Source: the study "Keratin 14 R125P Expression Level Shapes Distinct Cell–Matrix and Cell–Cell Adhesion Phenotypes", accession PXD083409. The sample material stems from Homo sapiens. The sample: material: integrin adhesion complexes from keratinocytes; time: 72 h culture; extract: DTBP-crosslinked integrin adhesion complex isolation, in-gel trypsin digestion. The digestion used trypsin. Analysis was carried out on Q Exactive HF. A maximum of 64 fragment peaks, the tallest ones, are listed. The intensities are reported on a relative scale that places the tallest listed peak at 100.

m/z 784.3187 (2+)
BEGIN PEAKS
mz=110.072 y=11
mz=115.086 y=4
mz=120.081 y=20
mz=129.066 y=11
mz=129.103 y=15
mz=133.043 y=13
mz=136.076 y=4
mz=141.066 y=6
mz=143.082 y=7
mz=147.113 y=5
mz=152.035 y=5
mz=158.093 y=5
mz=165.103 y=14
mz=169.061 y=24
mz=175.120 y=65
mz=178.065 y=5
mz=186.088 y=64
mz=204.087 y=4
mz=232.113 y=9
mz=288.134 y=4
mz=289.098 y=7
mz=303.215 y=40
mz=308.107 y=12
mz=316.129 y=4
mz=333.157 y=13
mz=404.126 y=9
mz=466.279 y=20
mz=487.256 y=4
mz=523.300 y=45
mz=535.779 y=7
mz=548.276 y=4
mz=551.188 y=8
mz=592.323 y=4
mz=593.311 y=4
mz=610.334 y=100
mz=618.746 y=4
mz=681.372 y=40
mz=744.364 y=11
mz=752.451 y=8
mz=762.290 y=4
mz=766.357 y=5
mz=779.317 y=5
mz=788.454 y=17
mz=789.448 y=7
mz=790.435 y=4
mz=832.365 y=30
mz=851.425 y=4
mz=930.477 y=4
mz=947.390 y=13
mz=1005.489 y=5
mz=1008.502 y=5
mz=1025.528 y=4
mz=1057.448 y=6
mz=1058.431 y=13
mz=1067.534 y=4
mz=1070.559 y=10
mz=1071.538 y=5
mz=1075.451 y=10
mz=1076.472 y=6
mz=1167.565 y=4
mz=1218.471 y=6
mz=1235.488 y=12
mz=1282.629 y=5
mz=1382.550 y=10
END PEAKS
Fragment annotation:
175.120,y1+ +R
303.215,y2+ +K
466.279,y3+ +Y
523.300,y4+ +G
610.334,y5+ +S
681.372,y6+ +A
832.365,y7+ +C(triox)
947.390,y8+ +D
1075.451,y9+ +Q
1235.488,y10+ +C(cam)
1382.550,y11+ +F
186.088,b2+ +GQ
333.157,b3+ +F
592.323,y5-H2O+
593.311,y5-NH3+
1057.448,y9-H2O+
1058.431,y9-NH3+
169.061,b2-NH3+
316.129,b3-NH3+
158.093,a2+
289.098,internal C(cam)Q
308.107,internal FC(cam)
404.126,internal C(cam)QD
120.081,imm(F)
133.043,imm(C(cam))
136.076,imm(Y)
Peptide: GQFC(cam)QDC(triox)ASGYKR (confidence 90%)
Formula: C62H94N20O24S2
Mass error: +2.4 ppm
Bond coverage: 11 of 12
Protein's organism: Homo sapiens
Neutral mass: 1566.623 Da
Order not shown by the fragments: G1-Q2